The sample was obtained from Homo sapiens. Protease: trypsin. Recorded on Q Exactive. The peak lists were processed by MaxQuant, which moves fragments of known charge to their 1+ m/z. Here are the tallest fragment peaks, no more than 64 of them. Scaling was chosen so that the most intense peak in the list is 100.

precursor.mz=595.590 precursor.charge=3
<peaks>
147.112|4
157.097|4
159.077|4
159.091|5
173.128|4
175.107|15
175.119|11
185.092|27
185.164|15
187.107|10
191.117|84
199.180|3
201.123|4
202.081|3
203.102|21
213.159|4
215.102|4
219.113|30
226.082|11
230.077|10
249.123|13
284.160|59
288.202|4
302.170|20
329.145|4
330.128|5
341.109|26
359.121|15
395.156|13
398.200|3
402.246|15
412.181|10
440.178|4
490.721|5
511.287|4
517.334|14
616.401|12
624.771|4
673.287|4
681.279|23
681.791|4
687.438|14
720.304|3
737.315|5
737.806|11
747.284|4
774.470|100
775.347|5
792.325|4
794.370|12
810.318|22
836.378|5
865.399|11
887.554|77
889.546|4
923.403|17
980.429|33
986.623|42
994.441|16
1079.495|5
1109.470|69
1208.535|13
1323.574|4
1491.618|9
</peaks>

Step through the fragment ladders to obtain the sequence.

Precursor at m/z 595.590 and 3+, hence neutral mass 1783.748 Da.

y series, read from the C-terminus, starting from water plus a proton (19.018):
y1 175.119: +156.101 = R
y2 288.202: +113.083 = L/I
y3 402.246: +114.044 = N
y4 810.318: +408.072 = C(+305.07)
y5 923.403: +113.085 = L/I
y6 994.441: +71.038 = A
y7 1109.470: +115.029 = D
y8 1208.535: +99.065 = V
y9 1323.574: +115.039 = D
Interval from the last y ion to the full peptide (MH+): 461.18 = unidentified residues

From these steps alone: <461.18>DVDALC[+305.0682]NLR. Mass does not tell L from I, so L stands for either.

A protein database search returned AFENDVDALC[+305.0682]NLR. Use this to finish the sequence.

AFEN accounts for the 461.18 gap (calc. 461.191).
The whole peptide comes to 1783.751 Da, against 1783.748 measured.

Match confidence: 90%
Ion assignments:
y1	175.119
a2	191.117
b2	219.113
y2	288.202
int(NDV)	329.145
int(DVD)	330.128
int(END-H2O)	341.109
int(END)	359.121
y3	402.246
y4	810.318
y5	923.403
y6	994.441
y7	1109.470
y8	1208.535
y9	1323.574